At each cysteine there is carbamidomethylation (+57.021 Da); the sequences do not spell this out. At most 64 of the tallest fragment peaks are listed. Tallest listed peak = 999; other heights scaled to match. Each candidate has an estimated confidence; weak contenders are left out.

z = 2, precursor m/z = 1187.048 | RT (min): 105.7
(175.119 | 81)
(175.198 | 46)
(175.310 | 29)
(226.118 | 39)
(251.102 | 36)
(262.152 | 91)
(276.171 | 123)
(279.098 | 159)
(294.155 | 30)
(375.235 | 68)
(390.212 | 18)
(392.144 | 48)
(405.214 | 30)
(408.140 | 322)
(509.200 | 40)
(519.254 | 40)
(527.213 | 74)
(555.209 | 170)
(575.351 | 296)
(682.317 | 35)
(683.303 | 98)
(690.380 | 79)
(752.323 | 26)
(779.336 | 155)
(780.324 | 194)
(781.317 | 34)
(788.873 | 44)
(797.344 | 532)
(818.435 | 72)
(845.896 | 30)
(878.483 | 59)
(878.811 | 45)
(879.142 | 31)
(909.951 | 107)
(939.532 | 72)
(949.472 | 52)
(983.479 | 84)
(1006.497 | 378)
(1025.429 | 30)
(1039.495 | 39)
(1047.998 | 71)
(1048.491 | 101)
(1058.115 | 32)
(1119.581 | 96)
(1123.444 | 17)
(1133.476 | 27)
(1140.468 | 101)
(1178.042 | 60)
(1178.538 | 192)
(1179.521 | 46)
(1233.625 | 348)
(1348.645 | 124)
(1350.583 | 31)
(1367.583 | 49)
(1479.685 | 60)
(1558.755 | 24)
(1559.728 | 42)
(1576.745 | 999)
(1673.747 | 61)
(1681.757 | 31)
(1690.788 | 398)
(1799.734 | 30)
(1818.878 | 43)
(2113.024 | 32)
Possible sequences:
  YDEFKNPMDNIGMQDSLLSR 99%
Calculated monoisotopic mass: 2372.0777 Da; Intensity explained: 89%; Neutral mass: 2372.081 Da; Residues the ladder does not order: Y1-D2, S16-L17
Ions assigned:
(175.119 | 81) y1
(175.198 | 46) ?
(175.310 | 29) ?
(226.118 | 39) ?
(251.102 | 36) a2
(262.152 | 91) y2
(276.171 | 123) FK internal
(279.098 | 159) b2
(294.155 | 30) ?
(375.235 | 68) y3
(390.212 | 18) FKN internal
(392.144 | 48) DEF internal
(405.214 | 30) EFK internal
(408.140 | 322) b3
(509.200 | 40) ?
(519.254 | 40) EFKN internal
(527.213 | 74) a4
(555.209 | 170) b4
(575.351 | 296) y5
(682.317 | 35) ?
(683.303 | 98) b5
(690.380 | 79) y6
(752.323 | 26) ?
(779.336 | 155) b6-H2O
(780.324 | 194) b6-NH3
(781.317 | 34) ?
(788.873 | 44) y14²⁺
(797.344 | 532) b6
(818.435 | 72) y7
(845.896 | 30) y15²⁺
(878.483 | 59) ?
(878.811 | 45) ?
(879.142 | 31) ?
(909.951 | 107) y16²⁺
(939.532 | 72) ?
(949.472 | 52) y8
(983.479 | 84) y17²⁺
(1006.497 | 378) y9
(1025.429 | 30) ?
(1039.495 | 39) y18-NH3²⁺
(1047.998 | 71) y18²⁺
(1048.491 | 101) y18²⁺ M+1
(1058.115 | 32) ?
(1119.581 | 96) y10
(1123.444 | 17) b9-NH3
(1133.476 | 27) ?
(1140.468 | 101) b9
(1178.042 | 60) parent-H2O²⁺
(1178.538 | 192) parent-NH3²⁺
(1179.521 | 46) ?
(1233.625 | 348) y11
(1348.645 | 124) y12
(1350.583 | 31) ?
(1367.583 | 49) b11
(1479.685 | 60) y13
(1558.755 | 24) ?
(1559.728 | 42) y14-NH3
(1576.745 | 999) y14
(1673.747 | 61) y15-NH3
(1681.757 | 31) ?
(1690.788 | 398) y15
(1799.734 | 30) ?
(1818.878 | 43) y16
(2113.024 | 32) ?

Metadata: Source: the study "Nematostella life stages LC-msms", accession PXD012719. The sample comes from Nematostella vectensis. Proteolysis: trypsin. Run on Q Exactive, fragmented with HCD.